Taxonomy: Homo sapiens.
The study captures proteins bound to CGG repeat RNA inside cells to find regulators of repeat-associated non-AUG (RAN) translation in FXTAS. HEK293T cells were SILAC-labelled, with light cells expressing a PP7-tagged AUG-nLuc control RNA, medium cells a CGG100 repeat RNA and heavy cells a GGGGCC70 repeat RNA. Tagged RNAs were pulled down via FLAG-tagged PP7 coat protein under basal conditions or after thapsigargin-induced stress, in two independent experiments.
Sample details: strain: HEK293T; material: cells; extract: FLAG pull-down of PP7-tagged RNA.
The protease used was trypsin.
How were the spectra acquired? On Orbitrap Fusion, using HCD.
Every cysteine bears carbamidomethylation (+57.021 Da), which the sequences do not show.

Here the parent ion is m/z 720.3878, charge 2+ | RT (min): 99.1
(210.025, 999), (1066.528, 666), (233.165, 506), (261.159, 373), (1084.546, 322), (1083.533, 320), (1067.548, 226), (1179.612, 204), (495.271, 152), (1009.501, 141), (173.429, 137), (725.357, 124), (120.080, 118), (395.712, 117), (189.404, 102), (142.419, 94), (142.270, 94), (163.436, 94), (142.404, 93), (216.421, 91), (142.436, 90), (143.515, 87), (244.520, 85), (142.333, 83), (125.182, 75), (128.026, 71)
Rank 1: LFIGGLNTETNEK(+4.03)
Est. probability: 90%
Mods: a SILAC label on K13
Formula: C63H98[2H]4N16O22
Monoisotopic mass: 1438.7606 Da
Mass error: +0.3 ppm
Intensity explained: 42%
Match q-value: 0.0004
Measured neutral mass: 1438.761 Da
Order not shown by the fragments: L1-F2, G5-N7, T8-E9, T10-K13
Annotation:
immonium F	120.08
a2	233.17
b2	261.16
y4	495.27
y6	725.36
y9	1009.50
y10	1066.53
y11	1179.61